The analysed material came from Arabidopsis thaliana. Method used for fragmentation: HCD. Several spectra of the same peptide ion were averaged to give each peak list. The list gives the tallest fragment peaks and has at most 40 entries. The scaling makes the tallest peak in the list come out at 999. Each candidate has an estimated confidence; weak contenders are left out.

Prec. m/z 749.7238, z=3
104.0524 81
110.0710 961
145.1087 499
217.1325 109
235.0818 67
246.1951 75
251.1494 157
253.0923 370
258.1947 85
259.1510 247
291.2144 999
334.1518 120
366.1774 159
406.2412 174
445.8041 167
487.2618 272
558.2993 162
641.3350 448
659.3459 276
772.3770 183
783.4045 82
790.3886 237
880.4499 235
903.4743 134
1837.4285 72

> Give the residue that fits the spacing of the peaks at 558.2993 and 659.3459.
The match is threonine (T): gap 101.0466, residue mass 101.0477.

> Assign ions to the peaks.
imm. M = 104.0524; imm. H = 110.0710; whole tag = 145.1087; internal LH = 251.1494; internal HD = 253.0923; b1 = 259.1510; y1 = 291.2144; internal LHD = 366.1774; y2 = 406.2412; b3 = 487.2618; b4 = 558.2993; b5-H2O = 641.3350; b5 = 659.3459; b6-H2O = 772.3770; y5 = 783.4045; b6 = 790.3886; y6 = 880.4499; b7 = 903.4743

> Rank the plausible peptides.
[iTRAQ4plex]-NIDATMILHDVPFTEDK[iTRAQ4plex] (confident, 99%)